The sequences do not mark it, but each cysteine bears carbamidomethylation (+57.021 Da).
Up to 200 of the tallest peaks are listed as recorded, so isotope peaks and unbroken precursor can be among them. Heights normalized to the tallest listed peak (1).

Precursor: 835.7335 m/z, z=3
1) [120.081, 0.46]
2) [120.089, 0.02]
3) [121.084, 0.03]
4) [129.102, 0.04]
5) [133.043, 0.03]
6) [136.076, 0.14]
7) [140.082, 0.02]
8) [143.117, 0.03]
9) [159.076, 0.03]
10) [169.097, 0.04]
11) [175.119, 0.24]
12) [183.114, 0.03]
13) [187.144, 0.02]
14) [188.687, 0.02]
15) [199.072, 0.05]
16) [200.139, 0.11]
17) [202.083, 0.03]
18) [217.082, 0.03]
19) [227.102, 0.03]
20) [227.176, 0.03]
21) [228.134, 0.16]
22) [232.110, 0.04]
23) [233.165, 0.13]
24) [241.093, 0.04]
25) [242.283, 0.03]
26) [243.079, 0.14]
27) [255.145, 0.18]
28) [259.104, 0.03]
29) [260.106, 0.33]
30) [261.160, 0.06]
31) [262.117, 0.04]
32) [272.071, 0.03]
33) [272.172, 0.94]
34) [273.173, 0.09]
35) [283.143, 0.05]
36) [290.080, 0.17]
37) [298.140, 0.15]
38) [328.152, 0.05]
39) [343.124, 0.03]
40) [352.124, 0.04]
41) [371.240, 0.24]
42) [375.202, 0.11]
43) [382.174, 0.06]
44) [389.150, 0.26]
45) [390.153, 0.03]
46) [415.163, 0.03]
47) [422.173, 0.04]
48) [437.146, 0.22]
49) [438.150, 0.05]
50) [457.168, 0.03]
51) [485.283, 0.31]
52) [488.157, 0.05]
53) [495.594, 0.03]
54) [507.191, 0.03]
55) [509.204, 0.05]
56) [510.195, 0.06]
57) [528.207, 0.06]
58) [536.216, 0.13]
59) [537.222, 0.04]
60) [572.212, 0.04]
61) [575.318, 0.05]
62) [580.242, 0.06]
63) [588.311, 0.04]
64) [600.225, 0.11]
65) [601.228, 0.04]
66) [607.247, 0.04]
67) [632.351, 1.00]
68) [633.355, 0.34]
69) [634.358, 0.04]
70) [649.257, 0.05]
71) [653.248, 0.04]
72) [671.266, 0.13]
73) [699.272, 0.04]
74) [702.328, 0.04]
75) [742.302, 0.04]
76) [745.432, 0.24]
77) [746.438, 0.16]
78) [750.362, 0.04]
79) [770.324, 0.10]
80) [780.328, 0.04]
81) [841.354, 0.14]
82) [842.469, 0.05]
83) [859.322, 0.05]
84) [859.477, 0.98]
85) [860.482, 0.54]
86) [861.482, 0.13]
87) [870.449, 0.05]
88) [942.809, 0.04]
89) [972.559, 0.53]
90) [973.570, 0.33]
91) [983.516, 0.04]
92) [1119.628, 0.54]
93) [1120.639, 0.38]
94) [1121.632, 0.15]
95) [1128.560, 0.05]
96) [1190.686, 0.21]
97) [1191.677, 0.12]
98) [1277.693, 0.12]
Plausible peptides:
1) VCEFYAASEGNSAFINIFNVPR: 99%
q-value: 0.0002
Protein match: Medium/long-chain-fatty-acid--CoA ligase FadD6 (fadD6, O05307)
Position in protein: 342-363
Order not fixed by the main ion series: V1-C2, S8-N11, S12-A13
Fragment ions:
ion	m/z
imm F	120.08
imm F M+1	121.08
imm C(cam)	133.04
imm Y	136.08
int AS	159.08
y1	175.12
int SE-H2O	199.07
int IN-CO	200.14
int NS	202.08
int SE	217.08
int IN	228.13
a2	232.11
int FI-CO	233.17
int GNS-H2O	241.09
y2-NH3	255.15
int GNS	259.10
b2	260.11
int FI	261.16
int FN	262.12
int CE-H2O	272.07
y2	272.17
y2 M+1	273.17
int CE	290.08
y3	371.24
int FIN	375.20
int FYA	382.17
b3	389.15
b3 M+1	390.15
int CEF	437.15
int CEF M+1	438.15
y4	485.28
b4	536.22
b4 M+1	537.22
y5	632.35
y5 M+1	633.36
y5 M+2	634.36
b5	699.27
y6	745.43
y6 M+1	746.44
b6	770.32
b7	841.35
y7	859.48
y7 M+1	860.48
y7 M+2	861.48
y8	972.56
y8 M+1	973.57
y9	1119.63
y9 M+1	1120.64
y9 M+2	1121.63
y11	1277.69

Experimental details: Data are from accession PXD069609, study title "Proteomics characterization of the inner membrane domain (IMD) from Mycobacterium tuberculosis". The sample originates from Mycobacterium tuberculosis TBR27. Conditions of this sample: material: inner membrane domain fraction; medium: Middlebrook 7H9 with OADC. Digestion: trypsin. Source instrument: Q Exactive.